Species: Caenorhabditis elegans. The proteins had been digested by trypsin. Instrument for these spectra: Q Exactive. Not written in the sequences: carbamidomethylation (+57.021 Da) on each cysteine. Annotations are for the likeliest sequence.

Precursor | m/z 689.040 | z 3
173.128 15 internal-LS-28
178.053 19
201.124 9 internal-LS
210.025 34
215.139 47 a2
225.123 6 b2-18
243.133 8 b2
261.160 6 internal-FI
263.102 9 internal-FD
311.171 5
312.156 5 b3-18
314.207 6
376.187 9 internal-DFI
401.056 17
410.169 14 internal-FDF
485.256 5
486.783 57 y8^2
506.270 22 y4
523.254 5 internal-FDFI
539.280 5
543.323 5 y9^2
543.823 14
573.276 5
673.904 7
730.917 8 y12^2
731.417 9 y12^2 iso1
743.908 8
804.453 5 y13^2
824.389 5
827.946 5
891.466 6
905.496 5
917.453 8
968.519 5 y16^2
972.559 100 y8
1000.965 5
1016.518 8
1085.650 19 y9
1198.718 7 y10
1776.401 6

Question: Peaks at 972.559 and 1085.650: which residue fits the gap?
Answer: Observed difference: 113.091. Matching residue: leucine or isoleucine (L/I). Residue mass: 113.084.

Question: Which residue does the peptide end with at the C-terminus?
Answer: It is arginine (R).

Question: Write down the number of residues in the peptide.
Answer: Peptide length = 17 residues.

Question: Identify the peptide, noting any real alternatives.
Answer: {"ELSQFDFIIPLQKPFSR": "almost certain, 99%"}

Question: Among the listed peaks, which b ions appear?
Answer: b2.

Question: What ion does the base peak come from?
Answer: Assignment for m/z 972.559: y8, i.e. the last 8 residues (PLQKPFSR), charge 1+.

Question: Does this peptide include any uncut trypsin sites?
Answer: It has none.

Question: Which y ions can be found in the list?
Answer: y4, y8, y9, y10, y12, y13 and y16.